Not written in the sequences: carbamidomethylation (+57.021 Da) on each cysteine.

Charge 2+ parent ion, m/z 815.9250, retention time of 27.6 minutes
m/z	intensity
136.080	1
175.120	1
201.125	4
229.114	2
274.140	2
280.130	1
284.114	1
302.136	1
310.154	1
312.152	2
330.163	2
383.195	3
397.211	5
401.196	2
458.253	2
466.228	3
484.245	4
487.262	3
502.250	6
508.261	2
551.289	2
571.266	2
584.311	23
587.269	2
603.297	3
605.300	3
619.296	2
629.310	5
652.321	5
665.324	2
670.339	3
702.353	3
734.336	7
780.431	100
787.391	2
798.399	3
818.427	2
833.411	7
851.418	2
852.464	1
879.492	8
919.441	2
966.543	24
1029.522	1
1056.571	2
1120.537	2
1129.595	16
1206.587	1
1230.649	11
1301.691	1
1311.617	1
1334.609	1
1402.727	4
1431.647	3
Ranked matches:
  EVTATYSVPVPPNTR: 99%
Mods: none | Theoretical neutral mass: 1629.8362 Da | Error: -0.5 ppm | Explained intensity: 77% | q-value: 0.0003 | Protein: Agglutinin domain-containing protein (E5676_scaffold266G001170, A0A5A7TF97) | Protein positions: 393-407 | Organism: Cucumis melo | Precursor neutral mass: 1629.835 Da | Residues the ladder does not order: E1-V2, P9-V10, P12-T14
Interpreted peaks: y1 +R at 175.120, y4 +PNT at 487.262, y5 +P at 584.311, y7 +PV at 780.431, y8 +V at 879.492, y9 +S at 966.543, y10 +Y at 1129.595, y11 +T at 1230.649, y12 +A at 1301.691, y13 +T at 1402.727, b2 +EV at 229.114, b3 +T at 330.163, b4 +A at 401.196, b5 +T at 502.250, b6 +Y at 665.324, b8 +SV at 851.418, b3-18 at 312.152, b4-18 at 383.195, b5-18 at 484.245, b7-18 at 734.336, b8-18 at 833.411, b10-18 at 1029.522, a2 at 201.125, internal TAT at 274.140

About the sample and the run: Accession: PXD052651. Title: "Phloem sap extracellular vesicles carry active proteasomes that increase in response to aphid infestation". Species sampled: Cucumis melo var. momordica. Phloem sap EVs purified, processed by automated SP3 on carboxylate magnetic beads, trypsin digested; nanoLC C18 60 min gradient on TripleTOF 6600plus, data-dependent acquisition. Conditions of this sample: material: phloem sap extracellular vesicles. Proteolysis: trypsin. MS used: TripleTOF 5600.